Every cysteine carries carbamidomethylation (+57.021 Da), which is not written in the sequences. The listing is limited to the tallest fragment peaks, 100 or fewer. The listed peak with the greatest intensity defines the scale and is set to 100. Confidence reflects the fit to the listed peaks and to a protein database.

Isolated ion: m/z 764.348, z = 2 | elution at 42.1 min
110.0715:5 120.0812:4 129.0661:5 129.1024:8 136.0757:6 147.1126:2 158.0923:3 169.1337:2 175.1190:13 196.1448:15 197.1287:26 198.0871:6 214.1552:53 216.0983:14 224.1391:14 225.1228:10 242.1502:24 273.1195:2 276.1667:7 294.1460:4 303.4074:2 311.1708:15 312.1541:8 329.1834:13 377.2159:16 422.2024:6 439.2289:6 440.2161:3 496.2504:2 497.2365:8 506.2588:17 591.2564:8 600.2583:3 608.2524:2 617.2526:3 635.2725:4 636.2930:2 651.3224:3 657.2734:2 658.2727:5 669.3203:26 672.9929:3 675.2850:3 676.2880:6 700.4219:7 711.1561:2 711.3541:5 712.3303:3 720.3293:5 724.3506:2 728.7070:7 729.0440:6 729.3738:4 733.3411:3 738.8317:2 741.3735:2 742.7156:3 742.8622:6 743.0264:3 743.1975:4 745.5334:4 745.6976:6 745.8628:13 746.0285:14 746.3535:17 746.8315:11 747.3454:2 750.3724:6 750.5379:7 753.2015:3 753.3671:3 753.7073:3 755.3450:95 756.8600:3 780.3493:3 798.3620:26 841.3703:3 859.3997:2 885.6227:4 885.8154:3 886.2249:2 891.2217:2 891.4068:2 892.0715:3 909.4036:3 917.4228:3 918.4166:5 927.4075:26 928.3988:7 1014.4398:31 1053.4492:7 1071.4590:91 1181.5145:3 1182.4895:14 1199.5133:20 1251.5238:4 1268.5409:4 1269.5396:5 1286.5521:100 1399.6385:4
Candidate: QLSQGSEEYETTR
ID confidence: 99%
Close rivals: none
Protein: RNA polymerase II elongation factor ELL (ELL, P55199); Position in protein: 559-571; Species: Homo sapiens; Measured neutral mass: 1526.681 Da; Order not fixed by the main ion series: none
Ions assigned: 1286.5521 = y11, 755.3450 = prec-H2O++, 1071.4590 = y9, 214.1552 = a2, 1014.4398 = y8, 669.3203 = y5, 798.3620 = y6, 927.4075 = y7, 242.1502 = b2, 1199.5133 = y10, 506.2588 = y4, 377.2159 = y3, 311.1708 = b3-H2O, 1182.4895 = y10-NH3, 224.1391 = b2-H2O, 216.0983 = int(SQ), 329.1834 = b3, 175.1190 = y1, 225.1228 = b2-NH3, 497.2365 = b5-NH3, 312.1541 = b3-NH3, 591.2564 = y10-H2O++, 1053.4492 = y9-H2O, 276.1667 = y2, 198.0871 = int(SQ-H2O), 136.0757 = immonium Y, 439.2289 = b4-H2O, 1269.5396 = y11-H2O isotope, 1399.6385 = y12, 1268.5409 = y11-H2O, 635.2725 = y11-NH3++, 440.2161 = b4-NH3, 1181.5145 = y10-H2O, 600.2583 = y10++, 909.4036 = y7-H2O, 780.3493 = y6-H2O, 841.3703 = b8-H2O, 712.3303 = b7-H2O, 158.0923 = y1-NH3, 273.1195 = int(SQG), 496.2504 = b5-H2O

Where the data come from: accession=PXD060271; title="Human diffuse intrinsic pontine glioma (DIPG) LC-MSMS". Sample from Homo sapiens. Conditions of this sample: material: cells; extract: anti-Flag immunoprecipitation. Cleavage enzyme: trypsin. Instrument and fragmentation method: Q Exactive HF, HCD.